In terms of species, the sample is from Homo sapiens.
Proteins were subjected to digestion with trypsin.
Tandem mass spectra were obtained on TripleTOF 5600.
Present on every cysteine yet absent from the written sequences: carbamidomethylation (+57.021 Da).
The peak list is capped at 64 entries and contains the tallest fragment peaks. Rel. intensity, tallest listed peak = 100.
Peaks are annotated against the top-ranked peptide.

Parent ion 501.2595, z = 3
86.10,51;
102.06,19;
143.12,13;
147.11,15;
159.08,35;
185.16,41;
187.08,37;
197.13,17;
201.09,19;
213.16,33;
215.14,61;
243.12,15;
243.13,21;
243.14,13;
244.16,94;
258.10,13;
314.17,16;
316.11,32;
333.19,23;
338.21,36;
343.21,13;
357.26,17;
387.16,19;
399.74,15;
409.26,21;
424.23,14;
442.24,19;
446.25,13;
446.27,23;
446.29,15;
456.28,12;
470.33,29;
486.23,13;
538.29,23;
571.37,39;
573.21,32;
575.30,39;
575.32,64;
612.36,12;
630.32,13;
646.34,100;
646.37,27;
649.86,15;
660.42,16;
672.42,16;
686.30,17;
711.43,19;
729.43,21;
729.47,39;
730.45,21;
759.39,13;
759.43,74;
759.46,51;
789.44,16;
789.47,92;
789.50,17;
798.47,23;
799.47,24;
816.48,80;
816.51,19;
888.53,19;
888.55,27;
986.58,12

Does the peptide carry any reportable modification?
None.

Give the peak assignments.
147.11 (y1); 244.16 (y2); 357.26 (y3); 470.33 (y4); 571.37 (y5); 672.42 (y6); 816.48 (y8); 986.58 (y10); 316.11 (b3); 573.21 (b6); 686.30 (b7); 711.43 (y7-H2O); 798.47 (y8-H2O); 399.74 (y8-H2O^2); 456.28 (y9-H2O^2); 649.86 (y13-NH3^2); 159.08 (a2); 258.10 (int(AEG)); 86.10 (imm(L/I))

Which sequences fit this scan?
DAEAEGLSGTTLLPK 98%